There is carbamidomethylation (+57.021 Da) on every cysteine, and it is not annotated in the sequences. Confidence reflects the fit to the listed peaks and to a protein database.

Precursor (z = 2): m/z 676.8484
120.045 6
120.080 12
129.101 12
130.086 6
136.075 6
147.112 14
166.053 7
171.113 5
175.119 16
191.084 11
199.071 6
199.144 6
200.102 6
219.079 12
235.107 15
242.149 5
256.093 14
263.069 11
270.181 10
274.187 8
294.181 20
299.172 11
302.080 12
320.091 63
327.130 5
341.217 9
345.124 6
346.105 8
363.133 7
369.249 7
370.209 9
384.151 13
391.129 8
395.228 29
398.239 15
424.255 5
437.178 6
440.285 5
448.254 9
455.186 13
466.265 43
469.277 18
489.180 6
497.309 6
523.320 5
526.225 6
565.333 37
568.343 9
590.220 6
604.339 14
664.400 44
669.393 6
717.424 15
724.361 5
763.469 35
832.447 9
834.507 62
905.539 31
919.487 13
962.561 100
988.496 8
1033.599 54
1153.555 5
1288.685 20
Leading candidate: GDM[+15.9949]AGAAVVVATFK, 0.99
Intensity explained: 75%
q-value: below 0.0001
Precursor neutral mass: 1351.682 Da
Order not fixed by the main ion series: G1-M3
Labelled peaks:
| m/z | ion |
|---|---|
| 962.561 | y10 |
| 320.091 | b3 |
| 834.507 | y8 |
| 1033.599 | y11 |
| 664.400 | y6 |
| 466.265 | y4 |
| 565.333 | y5 |
| 763.469 | y7 |
| 905.539 | y9 |
| 395.228 | y3 |
| 294.181 | y2 |
| 256.093 | b3-64 |
| 147.112 | y1 |
| 384.151 | b5-64 |
| 455.186 | b6-64 |
| 302.080 | b3-18 |
| 120.080 | imm(F) |
| 129.101 | y1-18 |
| 219.079 | int(M[+15.9949]A) |
| 299.172 | int(GAAV) |
| 191.084 | int(M[+15.9949]A-28) |
| 263.069 | int(DM[+15.9949]) |
| 270.181 | int(AVV) |
| 341.217 | int(AAVV) |
| 448.254 | y4-18 |
| 391.129 | b4 |
| 363.133 | a4 |
| 369.249 | int(AVVV) |
| 200.102 | int(AGA) |
| 130.086 | y1-17 |
| 526.225 | b7-64 |
| 199.144 | int(VV) |
| 590.220 | b7 |
| 724.361 | b9-64 |
| 242.149 | int(AAV) |
| 171.113 | int(AV) |
| 327.130 | b4-64 |

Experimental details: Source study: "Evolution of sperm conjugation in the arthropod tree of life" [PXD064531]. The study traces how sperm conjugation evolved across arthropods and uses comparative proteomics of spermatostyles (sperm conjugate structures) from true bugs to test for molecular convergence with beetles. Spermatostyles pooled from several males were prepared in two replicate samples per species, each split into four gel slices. Conditions of this sample: organism: Cuerna striata; material: spermatostyles (pooled from several males); extract: SDS-PAGE gel slice, in-gel tryptic digest; fraction: gel slice 2. Enzyme: trypsin. Spectrometer: Orbitrap Fusion Lumos.